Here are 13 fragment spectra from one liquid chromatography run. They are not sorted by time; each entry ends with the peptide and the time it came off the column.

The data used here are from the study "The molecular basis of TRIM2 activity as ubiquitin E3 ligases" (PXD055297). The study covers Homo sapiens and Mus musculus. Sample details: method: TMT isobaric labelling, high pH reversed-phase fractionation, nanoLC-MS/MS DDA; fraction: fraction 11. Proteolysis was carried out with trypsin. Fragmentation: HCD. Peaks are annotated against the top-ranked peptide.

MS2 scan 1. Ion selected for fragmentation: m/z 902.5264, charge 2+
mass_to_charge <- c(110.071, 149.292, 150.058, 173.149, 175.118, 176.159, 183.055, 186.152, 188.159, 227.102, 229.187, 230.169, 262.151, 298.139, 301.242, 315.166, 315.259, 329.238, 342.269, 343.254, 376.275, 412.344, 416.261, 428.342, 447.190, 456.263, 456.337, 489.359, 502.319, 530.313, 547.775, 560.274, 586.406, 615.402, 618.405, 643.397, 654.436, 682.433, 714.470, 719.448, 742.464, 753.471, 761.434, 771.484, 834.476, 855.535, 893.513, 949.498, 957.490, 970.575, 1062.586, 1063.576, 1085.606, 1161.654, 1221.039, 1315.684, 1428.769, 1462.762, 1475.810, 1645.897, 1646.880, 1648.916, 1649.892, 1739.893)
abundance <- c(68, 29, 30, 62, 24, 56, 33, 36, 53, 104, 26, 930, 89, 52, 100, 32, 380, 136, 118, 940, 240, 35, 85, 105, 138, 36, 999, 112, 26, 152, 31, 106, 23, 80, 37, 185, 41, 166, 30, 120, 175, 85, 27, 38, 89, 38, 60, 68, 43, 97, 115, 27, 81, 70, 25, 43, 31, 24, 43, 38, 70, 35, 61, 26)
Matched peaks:
376.275: y(1)
489.359: y(2)
618.405: y(3)
719.448: y(4)
834.476: y(5)
949.498: y(6)
1062.586: y(7)
1161.654: y(8)
1475.810: y(11)
329.238: b(1)
530.313: b(3)
643.397: b(4)
742.464: b(5)
970.575: b(7)
1085.606: b(8)
1315.684: b(10)
1428.769: b(11)
301.242: a(1)
502.319: a(3)
615.402: a(4)
714.470: a(5)
893.513: p-H2O^2
315.166: int(SNL)
230.169: tag ion
Proposed sequence: [TMT6plex]-VSNLVIDDTELK[TMT6plex]
Match probability: 0.99
tR = 74.0 min

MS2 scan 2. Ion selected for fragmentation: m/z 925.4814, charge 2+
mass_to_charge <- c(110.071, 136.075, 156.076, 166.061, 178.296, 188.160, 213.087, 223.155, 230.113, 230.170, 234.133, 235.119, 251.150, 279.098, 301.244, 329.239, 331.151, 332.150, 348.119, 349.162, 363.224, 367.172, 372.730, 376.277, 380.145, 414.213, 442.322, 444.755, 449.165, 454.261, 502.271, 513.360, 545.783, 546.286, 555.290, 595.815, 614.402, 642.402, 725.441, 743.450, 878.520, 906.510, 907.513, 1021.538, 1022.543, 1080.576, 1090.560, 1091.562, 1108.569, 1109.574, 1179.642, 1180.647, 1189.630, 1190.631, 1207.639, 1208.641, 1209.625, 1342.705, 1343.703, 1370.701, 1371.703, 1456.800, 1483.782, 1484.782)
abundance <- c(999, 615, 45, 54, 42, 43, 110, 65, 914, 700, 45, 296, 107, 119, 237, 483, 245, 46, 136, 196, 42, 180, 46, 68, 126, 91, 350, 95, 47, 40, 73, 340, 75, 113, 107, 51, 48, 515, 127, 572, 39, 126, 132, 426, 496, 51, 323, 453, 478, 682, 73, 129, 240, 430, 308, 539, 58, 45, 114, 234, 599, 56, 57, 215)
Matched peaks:
230.113: y(2)
367.172: y(3)
329.239: b(1)
442.322: b(2)
513.360: b(3)
642.402: b(4)
743.450: b(5)
906.510: b(6)
1021.538: b(7)
1108.569: b(8)
1207.639: b(9)
1370.701: b(10)
1483.782: b(11)
213.087: y(2)-NH3
349.162: y(3)-H2O
725.441: b(5)-H2O
1090.560: b(8)-H2O
1189.630: b(9)-H2O
301.244: a(1)
878.520: a(6)
1080.576: a(8)
1179.642: a(9)
1342.705: a(10)
223.155: int(LH-CO)
235.119: int(HP)
251.150: int(LH)
279.098: int(YD)
380.145: int(TYD)
414.213: int(YLH)
110.071: Imm-H
136.075: Imm-Y
230.170: tag ion
907.513: b(6) 13C
1022.543: b(7) 13C
Proposed sequence: [TMT6plex]-VLAETYDSVYLHPN
Match probability: 0.99
tR = 71.9 min

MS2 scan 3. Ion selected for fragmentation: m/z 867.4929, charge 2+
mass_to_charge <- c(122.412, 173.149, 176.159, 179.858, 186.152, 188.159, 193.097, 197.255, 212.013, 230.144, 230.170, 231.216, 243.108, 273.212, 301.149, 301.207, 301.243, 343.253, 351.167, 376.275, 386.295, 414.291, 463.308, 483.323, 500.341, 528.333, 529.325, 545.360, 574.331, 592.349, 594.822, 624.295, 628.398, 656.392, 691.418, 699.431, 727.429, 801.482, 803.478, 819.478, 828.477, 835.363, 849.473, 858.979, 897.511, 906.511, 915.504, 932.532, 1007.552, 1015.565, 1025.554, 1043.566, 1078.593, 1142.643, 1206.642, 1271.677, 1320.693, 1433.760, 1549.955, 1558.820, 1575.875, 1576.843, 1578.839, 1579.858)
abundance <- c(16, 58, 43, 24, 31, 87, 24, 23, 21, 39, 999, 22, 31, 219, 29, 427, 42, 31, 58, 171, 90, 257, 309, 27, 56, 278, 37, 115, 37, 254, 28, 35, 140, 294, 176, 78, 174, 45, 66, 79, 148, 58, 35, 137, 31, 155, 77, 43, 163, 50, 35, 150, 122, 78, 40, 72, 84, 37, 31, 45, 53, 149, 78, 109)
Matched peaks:
376.275: y(1)
463.308: y(2)
592.349: y(3)
691.418: y(4)
819.478: y(5)
906.511: y(6)
1007.552: y(7)
1078.593: y(8)
1206.642: y(9)
1320.693: y(10)
301.207: b(1)
414.291: b(2)
528.333: b(3)
656.392: b(4)
727.429: b(5)
828.477: b(6)
915.504: b(7)
1043.566: b(8)
1142.643: b(9)
1271.677: b(10)
594.822: y(9)-H2O^2
1025.554: b(8)-H2O
273.212: a(1)
386.295: a(2)
500.341: a(3)
628.398: a(4)
699.431: a(5)
1015.565: a(8)
858.979: p-NH3^2
243.108: int(NQ)
301.149: int(QAT)
230.170: tag ion
Proposed sequence: [TMT6plex]-ALNQATSQVESK[TMT6plex]
Match probability: 0.99
tR = 41.1 min

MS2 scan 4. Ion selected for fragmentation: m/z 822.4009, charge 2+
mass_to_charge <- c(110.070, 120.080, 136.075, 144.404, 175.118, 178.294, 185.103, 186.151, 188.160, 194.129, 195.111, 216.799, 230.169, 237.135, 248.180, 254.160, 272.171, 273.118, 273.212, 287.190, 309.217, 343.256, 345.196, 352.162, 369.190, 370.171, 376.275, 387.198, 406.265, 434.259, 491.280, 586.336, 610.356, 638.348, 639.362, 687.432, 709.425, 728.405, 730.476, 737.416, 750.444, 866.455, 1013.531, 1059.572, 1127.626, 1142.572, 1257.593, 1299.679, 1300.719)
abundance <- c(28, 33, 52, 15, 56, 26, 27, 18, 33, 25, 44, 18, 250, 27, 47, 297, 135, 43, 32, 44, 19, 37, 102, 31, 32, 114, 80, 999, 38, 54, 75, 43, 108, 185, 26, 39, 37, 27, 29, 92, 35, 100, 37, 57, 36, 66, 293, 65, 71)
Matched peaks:
387.198: y(3)
287.190: b(1)
434.259: b(2)
491.280: b(3)
638.348: b(4)
737.416: b(5)
866.455: b(6)
1013.531: b(7)
1142.572: b(8)
1257.593: b(9)
273.118: y(2)-NH3
369.190: y(3)-H2O
370.171: y(3)-NH3
406.265: a(2)
610.356: a(4)
709.425: a(5)
254.160: int(PR)
352.162: int(FGF)
120.080: Imm-F
230.169: tag ion
Proposed sequence: [TMT6plex]-GFGFVEFEDPRD
Match probability: 0.99
tR = 80.5 min

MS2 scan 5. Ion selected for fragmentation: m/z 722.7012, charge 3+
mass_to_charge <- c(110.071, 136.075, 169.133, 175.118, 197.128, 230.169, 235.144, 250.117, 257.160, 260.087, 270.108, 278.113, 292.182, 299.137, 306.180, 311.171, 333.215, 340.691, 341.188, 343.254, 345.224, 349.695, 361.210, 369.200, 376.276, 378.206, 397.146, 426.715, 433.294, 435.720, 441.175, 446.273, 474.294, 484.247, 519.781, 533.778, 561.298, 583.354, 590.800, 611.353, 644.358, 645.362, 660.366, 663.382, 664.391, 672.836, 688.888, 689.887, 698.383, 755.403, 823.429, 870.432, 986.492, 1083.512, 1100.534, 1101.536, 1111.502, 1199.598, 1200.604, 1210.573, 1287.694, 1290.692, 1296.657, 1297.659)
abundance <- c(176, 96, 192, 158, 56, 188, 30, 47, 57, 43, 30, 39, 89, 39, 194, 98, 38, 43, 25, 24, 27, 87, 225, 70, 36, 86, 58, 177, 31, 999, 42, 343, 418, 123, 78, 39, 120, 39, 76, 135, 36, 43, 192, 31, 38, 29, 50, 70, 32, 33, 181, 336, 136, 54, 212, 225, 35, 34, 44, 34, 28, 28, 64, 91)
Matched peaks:
175.118: y(1)
345.224: y(3)
446.273: y(4)
561.298: y(5)
660.366: y(6)
823.429: y(7)
986.492: y(8)
1100.534: y(9)
1199.598: y(10)
1296.657: y(11)
361.210: b(1)
474.294: b(2)
611.353: b(3)
306.180: b(3)^2
698.383: b(4)
349.695: b(4)^2
755.403: b(5)
378.206: b(5)^2
870.432: b(6)
435.720: b(6)^2
484.247: b(7)^2
533.778: b(8)^2
590.800: b(9)^2
257.160: y(2)-NH3
1083.512: y(9)-NH3
340.691: b(4)-H2O^2
369.200: b(5)-H2O^2
426.715: b(6)-H2O^2
333.215: a(1)
583.354: a(3)
169.133: int(PV-CO)
197.128: int(PV)
250.117: int(NY-CO)
260.087: int(SGD)
270.108: int(GDP)
278.113: int(NY)
311.171: int(PVN)
397.146: int(HSGD)
441.175: int(NYY)
110.071: Imm-H
136.075: Imm-Y
230.169: tag ion
1101.536: y(9) 13C
1200.604: y(10) 13C
1297.659: y(11) 13C
Proposed sequence: [TMT6plex]-MIHSGDPVNYYVDTAVR
Match probability: 0.99
tR = 61.5 min

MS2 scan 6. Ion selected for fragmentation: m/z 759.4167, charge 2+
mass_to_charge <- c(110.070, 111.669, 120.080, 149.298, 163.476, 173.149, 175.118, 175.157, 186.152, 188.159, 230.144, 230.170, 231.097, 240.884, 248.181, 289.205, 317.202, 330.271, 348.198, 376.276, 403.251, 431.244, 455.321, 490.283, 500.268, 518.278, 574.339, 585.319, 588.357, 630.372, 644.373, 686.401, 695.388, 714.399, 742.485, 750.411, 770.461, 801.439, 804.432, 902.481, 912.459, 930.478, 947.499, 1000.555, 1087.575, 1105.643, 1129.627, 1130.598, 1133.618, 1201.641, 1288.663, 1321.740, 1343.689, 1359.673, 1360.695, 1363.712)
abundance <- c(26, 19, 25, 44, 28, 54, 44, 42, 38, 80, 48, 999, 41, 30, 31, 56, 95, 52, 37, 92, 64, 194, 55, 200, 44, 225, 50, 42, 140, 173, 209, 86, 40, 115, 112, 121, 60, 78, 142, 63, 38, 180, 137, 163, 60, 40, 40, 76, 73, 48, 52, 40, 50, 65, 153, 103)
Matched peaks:
231.097: y(2)
588.357: y(3)
804.432: y(5)
1000.555: y(7)
1087.575: y(8)
1201.641: y(9)
317.202: b(1)
431.244: b(2)
518.278: b(3)
714.399: b(5)
801.439: b(6)
930.478: b(7)
644.373: b(8)^2
500.268: b(3)-H2O
912.459: b(7)-H2O
289.205: a(1)
403.251: a(2)
490.283: a(3)
686.401: a(5)
902.481: a(7)
750.411: p-H2O^2
455.321: int(K[TMT6plex]P)
574.339: int(SEK[TMT6plex])
770.461: int(PVSEK[TMT6plex])
230.170: tag ion
Proposed sequence: [TMT6plex]-SNSPVSEK[TMT6plex]PD
Match probability: 0.99
tR = 26.8 min

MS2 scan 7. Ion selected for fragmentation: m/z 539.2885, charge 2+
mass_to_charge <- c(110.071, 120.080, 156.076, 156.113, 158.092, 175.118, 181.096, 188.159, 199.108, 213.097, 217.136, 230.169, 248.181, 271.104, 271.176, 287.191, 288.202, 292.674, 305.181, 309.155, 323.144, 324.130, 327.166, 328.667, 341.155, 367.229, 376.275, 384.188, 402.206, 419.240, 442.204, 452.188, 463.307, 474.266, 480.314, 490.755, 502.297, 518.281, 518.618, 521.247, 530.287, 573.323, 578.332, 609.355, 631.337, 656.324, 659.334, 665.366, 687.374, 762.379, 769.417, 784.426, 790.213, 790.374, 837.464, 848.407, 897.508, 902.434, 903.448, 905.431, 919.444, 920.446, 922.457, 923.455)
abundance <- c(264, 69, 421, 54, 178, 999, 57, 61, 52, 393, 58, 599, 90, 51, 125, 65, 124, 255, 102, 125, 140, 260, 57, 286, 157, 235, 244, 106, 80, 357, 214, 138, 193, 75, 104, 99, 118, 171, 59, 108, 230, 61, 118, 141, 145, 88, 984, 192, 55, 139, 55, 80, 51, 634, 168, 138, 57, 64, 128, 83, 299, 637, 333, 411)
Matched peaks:
175.118: y(1)
288.202: y(2)
419.240: y(3)
287.191: b(1)
530.287: b(3)
659.334: b(4)
790.374: b(5)
903.448: b(6)
158.092: y(1)-NH3
271.176: y(2)-NH3
502.297: a(3)
631.337: a(4)
762.379: a(5)
230.169: tag ion
Proposed sequence: [TMT6plex]-GGWEMIR
Match probability: 0.95
tR = 53.7 min

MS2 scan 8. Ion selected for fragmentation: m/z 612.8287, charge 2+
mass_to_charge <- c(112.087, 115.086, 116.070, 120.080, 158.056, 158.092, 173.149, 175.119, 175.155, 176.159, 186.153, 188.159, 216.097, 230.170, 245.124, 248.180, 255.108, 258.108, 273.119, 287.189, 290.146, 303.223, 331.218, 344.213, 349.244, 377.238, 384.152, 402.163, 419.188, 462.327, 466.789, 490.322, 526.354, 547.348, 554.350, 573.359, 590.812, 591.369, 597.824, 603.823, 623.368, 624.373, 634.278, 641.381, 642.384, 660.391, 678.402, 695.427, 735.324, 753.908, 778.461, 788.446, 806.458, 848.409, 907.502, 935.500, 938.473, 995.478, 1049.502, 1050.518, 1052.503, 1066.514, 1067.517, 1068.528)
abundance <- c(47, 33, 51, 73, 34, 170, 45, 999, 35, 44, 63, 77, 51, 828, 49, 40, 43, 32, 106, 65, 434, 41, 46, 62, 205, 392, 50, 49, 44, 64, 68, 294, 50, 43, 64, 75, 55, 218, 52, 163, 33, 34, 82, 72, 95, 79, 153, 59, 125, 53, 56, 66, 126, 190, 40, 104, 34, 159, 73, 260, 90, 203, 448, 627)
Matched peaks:
175.119: y(1)
290.146: y(2)
419.188: y(3)
634.278: y(5)
735.324: y(6)
848.409: y(7)
377.238: b(1)
490.322: b(2)
591.369: b(3)
678.402: b(4)
806.458: b(5)
935.500: b(6)
158.092: y(1)-NH3
273.119: y(2)-NH3
402.163: y(3)-NH3
573.359: b(3)-H2O
660.391: b(4)-H2O
788.446: b(5)-H2O
349.244: a(1)
462.327: a(2)
778.461: a(5)
907.502: a(6)
603.823: p-H2O^2
216.097: int(SQ)
258.108: int(QE)
112.087: Imm-R-NH3
120.080: Imm-F
230.170: tag ion
Proposed sequence: [TMT6plex]-FLTSQEDR
Match probability: 0.90
tR = 38.1 min

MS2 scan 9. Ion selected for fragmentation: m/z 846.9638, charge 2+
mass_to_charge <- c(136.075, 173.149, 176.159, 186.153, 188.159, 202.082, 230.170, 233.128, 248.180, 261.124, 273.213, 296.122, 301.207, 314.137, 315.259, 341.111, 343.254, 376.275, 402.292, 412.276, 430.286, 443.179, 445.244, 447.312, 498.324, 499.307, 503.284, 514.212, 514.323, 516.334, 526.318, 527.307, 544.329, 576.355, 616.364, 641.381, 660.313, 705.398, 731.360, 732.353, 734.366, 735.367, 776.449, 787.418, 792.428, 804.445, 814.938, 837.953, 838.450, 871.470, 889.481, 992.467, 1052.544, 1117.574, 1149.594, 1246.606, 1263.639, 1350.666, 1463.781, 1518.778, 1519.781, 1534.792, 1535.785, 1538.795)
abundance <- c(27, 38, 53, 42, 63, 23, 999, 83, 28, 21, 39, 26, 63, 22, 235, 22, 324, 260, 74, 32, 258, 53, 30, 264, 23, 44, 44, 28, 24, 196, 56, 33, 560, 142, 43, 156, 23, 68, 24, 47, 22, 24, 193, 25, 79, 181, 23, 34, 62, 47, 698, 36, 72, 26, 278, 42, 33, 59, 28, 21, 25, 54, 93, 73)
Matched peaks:
376.275: y(1)
447.312: y(2)
576.355: y(3)
705.398: y(4)
792.428: y(5)
889.481: y(6)
445.244: y(6)^2
1052.544: y(7)
1149.594: y(8)
1263.639: y(9)
1350.666: y(10)
343.254: b(1)
430.286: b(2)
544.329: b(3)
641.381: b(4)
804.445: b(5)
1117.574: b(8)
1246.606: b(9)
871.470: y(6)-H2O
412.276: b(2)-H2O
526.318: b(3)-H2O
527.307: b(3)-NH3
787.418: b(5)-NH3
315.259: a(1)
402.292: a(2)
516.334: a(3)
776.449: a(5)
837.953: p-H2O^2
838.450: p-NH3^2
202.082: int(SN)
233.128: int(PY-CO)
261.124: int(PY)
296.122: int(PSE-H2O)
314.137: int(PSE)
443.179: int(PSEE)
514.212: int(PSEEA)
136.075: Imm-Y
230.170: tag ion
Proposed sequence: [TMT6plex]-LSNPYPSEEAK[TMT6plex]
Match probability: 0.99
tR = 44.3 min

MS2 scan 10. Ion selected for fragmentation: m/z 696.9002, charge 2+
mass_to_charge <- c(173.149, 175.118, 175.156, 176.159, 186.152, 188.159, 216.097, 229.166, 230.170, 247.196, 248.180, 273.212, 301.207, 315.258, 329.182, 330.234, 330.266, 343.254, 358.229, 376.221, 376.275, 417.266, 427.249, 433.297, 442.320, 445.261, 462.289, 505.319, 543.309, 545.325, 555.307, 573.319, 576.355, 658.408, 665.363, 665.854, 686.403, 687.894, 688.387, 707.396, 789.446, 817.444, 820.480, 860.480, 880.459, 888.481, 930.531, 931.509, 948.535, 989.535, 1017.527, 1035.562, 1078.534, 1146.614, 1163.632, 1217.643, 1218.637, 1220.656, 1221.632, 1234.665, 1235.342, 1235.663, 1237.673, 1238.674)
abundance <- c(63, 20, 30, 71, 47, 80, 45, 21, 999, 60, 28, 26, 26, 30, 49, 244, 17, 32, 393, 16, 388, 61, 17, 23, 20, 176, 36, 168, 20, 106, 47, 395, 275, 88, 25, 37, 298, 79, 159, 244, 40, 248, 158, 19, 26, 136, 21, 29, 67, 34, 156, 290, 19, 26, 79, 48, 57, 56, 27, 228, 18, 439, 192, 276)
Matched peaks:
376.275: y(1)
505.319: y(2)
576.355: y(3)
707.396: y(4)
820.480: y(5)
948.535: y(6)
1035.562: y(7)
358.229: b(1)
445.261: b(2)
573.319: b(3)
686.403: b(4)
817.444: b(5)
888.481: b(6)
1017.527: b(7)
930.531: y(6)-H2O
931.509: y(6)-NH3
427.249: b(2)-H2O
555.307: b(3)-H2O
330.234: a(1)
417.266: a(2)
545.325: a(3)
658.408: a(4)
789.446: a(5)
860.480: a(6)
989.535: a(7)
687.894: p-H2O^2
688.387: p-NH3^2
216.097: int(SQ)
329.182: int(SQL)
230.170: tag ion
Proposed sequence: [TMT6plex]-QSQLMAEK[TMT6plex]
Match probability: 0.99
tR = 36.7 min

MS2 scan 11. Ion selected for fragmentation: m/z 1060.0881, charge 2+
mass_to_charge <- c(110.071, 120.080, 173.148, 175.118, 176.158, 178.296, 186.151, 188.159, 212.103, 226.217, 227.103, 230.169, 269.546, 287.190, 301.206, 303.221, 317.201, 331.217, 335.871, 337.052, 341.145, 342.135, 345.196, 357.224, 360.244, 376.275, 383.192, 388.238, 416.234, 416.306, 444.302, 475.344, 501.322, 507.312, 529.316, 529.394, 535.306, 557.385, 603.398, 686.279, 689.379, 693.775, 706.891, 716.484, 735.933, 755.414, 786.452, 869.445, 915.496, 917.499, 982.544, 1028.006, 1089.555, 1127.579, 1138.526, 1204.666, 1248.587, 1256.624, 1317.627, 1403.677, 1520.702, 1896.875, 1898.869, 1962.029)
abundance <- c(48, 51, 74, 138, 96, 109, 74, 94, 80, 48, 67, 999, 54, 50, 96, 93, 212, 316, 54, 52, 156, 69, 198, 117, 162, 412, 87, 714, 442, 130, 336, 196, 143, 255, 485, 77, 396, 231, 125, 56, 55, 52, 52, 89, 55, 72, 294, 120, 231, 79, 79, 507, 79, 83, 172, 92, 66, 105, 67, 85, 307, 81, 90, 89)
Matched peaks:
376.275: y(1)
475.344: y(2)
603.398: y(3)
716.484: y(4)
1204.666: y(8)
331.217: b(1)
444.302: b(2)
557.385: b(3)
786.452: b(6)
915.496: b(7)
1127.579: b(9)
1256.624: b(10)
1403.677: b(11)
303.221: a(1)
416.306: a(2)
529.394: a(3)
120.080: Imm-F
230.169: tag ion
Proposed sequence: [TMT6plex]-TIIGGDEPDEFLQVK[TMT6plex]
Match probability: 0.99
tR = 83.7 min

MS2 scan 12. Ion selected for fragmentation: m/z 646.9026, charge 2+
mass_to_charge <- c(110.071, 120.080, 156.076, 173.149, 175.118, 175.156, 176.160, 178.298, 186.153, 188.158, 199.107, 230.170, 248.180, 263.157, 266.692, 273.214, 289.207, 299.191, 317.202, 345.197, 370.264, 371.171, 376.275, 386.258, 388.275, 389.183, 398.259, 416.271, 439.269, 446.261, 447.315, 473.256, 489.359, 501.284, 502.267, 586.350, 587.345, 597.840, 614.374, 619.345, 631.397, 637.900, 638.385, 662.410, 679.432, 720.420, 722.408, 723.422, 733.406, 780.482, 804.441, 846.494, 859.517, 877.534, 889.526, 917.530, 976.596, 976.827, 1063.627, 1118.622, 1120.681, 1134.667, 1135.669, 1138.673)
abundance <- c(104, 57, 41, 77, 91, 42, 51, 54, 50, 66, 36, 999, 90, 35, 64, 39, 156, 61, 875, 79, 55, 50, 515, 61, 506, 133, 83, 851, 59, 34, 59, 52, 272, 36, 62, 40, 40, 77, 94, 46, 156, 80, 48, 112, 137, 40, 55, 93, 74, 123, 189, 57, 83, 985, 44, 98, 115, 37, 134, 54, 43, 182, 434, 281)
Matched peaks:
376.275: y(1)
489.359: y(2)
679.432: y(3)
780.482: y(4)
877.534: y(5)
439.269: y(5)^2
976.596: y(6)
317.202: b(1)
416.271: b(2)
614.374: b(4)
804.441: b(5)
917.530: b(6)
662.410: y(3)-NH3
859.517: y(5)-H2O
398.259: b(2)-H2O
289.207: a(1)
388.275: a(2)
637.900: p-H2O^2
638.385: p-NH3^2
199.107: int(PT)
371.171: int(PTW[Trp->Kynurenin]-H2O)
389.183: int(PTW[Trp->Kynurenin])
502.267: int(PTW[Trp->Kynurenin]L)
230.170: tag ion
Proposed sequence: [TMT6plex]-SVPTW[Trp->Kynurenin]LK[TMT6plex]
Match probability: 0.90
tR = 62.5 min

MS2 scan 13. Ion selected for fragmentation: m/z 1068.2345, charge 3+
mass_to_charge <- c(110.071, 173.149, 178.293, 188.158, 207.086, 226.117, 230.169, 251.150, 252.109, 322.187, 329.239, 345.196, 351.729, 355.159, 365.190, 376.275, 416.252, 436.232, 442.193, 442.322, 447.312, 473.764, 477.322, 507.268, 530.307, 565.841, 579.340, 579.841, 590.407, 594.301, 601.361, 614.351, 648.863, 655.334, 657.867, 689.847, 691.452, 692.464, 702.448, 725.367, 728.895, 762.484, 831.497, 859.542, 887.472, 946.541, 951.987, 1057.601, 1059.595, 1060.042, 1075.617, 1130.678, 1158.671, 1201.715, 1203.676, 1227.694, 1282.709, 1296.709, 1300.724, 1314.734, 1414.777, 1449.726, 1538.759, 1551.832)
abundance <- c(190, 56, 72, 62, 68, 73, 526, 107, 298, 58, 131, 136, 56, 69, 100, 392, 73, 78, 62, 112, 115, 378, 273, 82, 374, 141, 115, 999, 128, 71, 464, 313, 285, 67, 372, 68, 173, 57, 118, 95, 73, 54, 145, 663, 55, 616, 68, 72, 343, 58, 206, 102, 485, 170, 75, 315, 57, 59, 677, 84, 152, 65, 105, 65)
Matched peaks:
376.275: y(1)
477.322: y(2)
590.407: y(3)
691.452: y(4)
762.484: y(5)
859.542: y(6)
1075.617: y(8)
1203.676: y(9)
1300.724: y(10)
1414.777: y(11)
1551.832: y(12)
345.196: b(1)
702.448: b(2)
351.729: b(2)^2
831.497: b(3)
416.252: b(3)^2
473.764: b(4)^2
1059.595: b(5)
530.307: b(5)^2
1158.671: b(6)
579.841: b(6)^2
655.334: b(7)^2
1538.759: b(10)
951.987: b(13)^2
1057.601: y(8)-H2O
1282.709: y(10)-H2O
689.847: b(8)-H2O^2
1449.726: b(9)-H2O
725.367: b(9)-H2O^2
1130.678: a(6)
226.117: int(PQ)
251.150: int(LH)
252.109: int(HN)
322.187: int(ALH)
355.159: int(PQE)
365.190: int(LHN)
436.232: int(ALHN)
442.193: int(PQES)
110.071: Imm-H
230.169: tag ion
Proposed sequence: [TMT6plex]-DK[TMT6plex]EDLVC[Trioxidation]SAALHNPQESPATLTK[TMT6plex]
Match probability: 0.90
tR = 60.9 min